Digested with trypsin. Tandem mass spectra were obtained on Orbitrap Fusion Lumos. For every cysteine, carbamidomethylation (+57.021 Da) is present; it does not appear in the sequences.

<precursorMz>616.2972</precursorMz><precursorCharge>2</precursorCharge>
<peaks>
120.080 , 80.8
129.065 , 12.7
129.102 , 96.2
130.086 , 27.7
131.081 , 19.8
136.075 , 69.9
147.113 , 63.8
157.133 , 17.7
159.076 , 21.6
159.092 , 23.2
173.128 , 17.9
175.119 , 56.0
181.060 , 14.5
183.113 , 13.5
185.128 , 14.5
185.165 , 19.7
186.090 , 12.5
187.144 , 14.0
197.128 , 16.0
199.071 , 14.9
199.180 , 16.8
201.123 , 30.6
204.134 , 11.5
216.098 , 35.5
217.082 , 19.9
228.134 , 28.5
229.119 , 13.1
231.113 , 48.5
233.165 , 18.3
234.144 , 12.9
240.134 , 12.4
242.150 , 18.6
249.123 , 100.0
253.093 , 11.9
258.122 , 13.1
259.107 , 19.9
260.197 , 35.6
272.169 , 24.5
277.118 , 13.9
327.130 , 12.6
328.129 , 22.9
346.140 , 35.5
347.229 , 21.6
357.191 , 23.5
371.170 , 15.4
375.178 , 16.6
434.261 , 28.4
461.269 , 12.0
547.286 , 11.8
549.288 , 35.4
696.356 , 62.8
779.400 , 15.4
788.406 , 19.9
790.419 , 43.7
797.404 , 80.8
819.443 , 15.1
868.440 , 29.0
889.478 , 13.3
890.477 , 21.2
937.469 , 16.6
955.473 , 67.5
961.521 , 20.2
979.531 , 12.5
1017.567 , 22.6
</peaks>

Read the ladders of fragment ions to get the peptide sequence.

With m/z 616.2972 and charge 2+, the precursor has a neutral mass of 1230.580 Da.

y series, reading in from the C-terminus, initial value water plus a proton (19.018):
y1 147.113: +128.095 = K
y2 260.197: +113.084 = L/I
y3 347.229: +87.032 = S
y4 434.261: +87.032 = S
y5 549.288: +115.027 = D
y6 696.356: +147.068 = F
y7 797.404: +101.048 = T
y8 868.440: +71.036 = A
y9 955.473: +87.033 = S
Between the last y ion and the whole peptide (MH+): 276.11 = tentatively E + F, order unknown

Sequence with mass gaps: {276.11}SATFDSSLK. Mass does not tell L from I, so L stands for either.

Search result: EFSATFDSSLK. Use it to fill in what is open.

Gap 276.11 -> EF (276.111)
Peptide mass: 1230.577 Da (calculated).

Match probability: 99%
Ion assignments: 147.113 is y1, 260.197 is y2, 347.229 is y3, 434.261 is y4, 549.288 is y5, 696.356 is y6, 797.404 is y7, 868.440 is y8, 955.473 is y9, 277.118 is b2, 129.102 is y1-H2O, 130.086 is y1-NH3, 779.400 is y7-H2O, 937.469 is y9-H2O, 259.107 is b2-H2O, 346.140 is b3-H2O, 249.123 is a2, 131.081 is internal SA-CO, 159.076 is internal SA, 173.128 is internal SL-CO, 183.113 is internal SL-H2O, 201.123 is internal SL, 120.080 is Imm-F